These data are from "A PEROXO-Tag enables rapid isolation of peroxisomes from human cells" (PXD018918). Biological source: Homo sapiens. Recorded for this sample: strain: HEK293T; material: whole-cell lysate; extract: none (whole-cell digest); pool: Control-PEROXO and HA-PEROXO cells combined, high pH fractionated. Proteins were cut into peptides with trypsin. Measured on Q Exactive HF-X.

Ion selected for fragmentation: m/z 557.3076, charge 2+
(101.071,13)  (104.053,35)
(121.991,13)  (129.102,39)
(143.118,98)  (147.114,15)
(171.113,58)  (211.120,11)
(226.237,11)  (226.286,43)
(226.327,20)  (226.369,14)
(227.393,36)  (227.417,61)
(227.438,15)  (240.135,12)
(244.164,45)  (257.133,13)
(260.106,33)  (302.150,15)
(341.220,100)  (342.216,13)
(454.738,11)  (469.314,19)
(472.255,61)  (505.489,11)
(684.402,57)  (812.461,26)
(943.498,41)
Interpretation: AVMQSQKPPK
Match confidence: near certain
Error: -0.5 ppm | Intensity explained: 70% | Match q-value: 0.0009 | Source protein: Structural maintenance of chromosomes protein 6 (SMC6, Q96SB8) | Organism: Homo sapiens
Peaks accounted for: imm Q 101.071; imm M 104.053; y1-18 129.102; a2 143.118; y1 147.114; b2 171.113; y2 244.164; MQ internal 260.106; b3 302.150; y3 341.220; y4 469.314; y8^2+ 472.255; y6 684.402; y7 812.461; y8 943.498